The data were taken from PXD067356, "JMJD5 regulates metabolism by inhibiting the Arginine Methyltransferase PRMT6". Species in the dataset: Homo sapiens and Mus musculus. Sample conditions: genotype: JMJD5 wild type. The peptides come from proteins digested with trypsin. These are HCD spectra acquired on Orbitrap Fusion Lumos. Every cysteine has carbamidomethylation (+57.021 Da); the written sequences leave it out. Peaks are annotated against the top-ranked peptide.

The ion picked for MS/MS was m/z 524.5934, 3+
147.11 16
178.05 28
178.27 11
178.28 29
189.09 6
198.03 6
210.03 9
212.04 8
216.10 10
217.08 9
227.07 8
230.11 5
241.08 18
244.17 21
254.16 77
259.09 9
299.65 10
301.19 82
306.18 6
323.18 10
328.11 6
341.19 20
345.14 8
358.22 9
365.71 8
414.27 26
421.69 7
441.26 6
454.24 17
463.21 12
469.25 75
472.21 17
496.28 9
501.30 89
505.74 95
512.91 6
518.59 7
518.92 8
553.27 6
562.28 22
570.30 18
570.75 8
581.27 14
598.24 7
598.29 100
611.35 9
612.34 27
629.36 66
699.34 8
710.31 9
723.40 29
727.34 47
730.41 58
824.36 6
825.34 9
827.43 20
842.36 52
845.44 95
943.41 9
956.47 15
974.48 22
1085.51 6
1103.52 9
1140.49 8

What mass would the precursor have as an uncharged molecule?
From (m/z − 1.00728) × 3 we get 1570.758 Da.

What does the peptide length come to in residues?
14 residues long.

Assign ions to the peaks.
147.11 = y_1 | 244.17 = y_2 | 301.19 = y_3 | 414.27 = y_4 | 501.30 = y_5 | 629.36 = y_6 | 730.41 = y_7 | 365.71 = y_7²⁺ | 845.44 = y_8 | 974.48 = y_9 | 1103.52 = y_10 | 254.16 = b_2 | 341.19 = b_3 | 469.25 = b_4 | 598.29 = b_5 | 299.65 = b_5²⁺ | 727.34 = b_6 | 842.36 = b_7 | 421.69 = b_7²⁺ | 943.41 = b_8 | 472.21 = b_8²⁺ | 611.35 = y_6-H2O | 612.34 = y_6-NH3 | 306.18 = y_6-H2O²⁺ | 827.43 = y_8-H2O | 956.47 = y_9-H2O | 1085.51 = y_10-H2O | 323.18 = b_3-H2O | 581.27 = b_5-NH3 | 710.31 = b_6-NH3 | 824.36 = b_7-H2O | 825.34 = b_7-NH3 | 463.21 = b_8-H2O²⁺ | 1140.49 = b_10-H2O | 570.75 = b_10-H2O²⁺ | 441.26 = a_4 | 570.30 = a_5 | 699.34 = a_6 | 518.59 = p-H2O³⁺ | 189.09 = int DT-CO | 216.10 = int SQ | 217.08 = int DT | 230.11 = int TQ | 241.08 = int EE-H2O | 259.09 = int EE | 345.14 = int SQE | 518.92 = p-H2O³⁺+i

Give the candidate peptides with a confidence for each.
{"RPSQEEDTQSIGPK": "high, 99%"}

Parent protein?
Cryptochrome-1 (CRY1, Q16526, Homo sapiens), residues 566 to 579.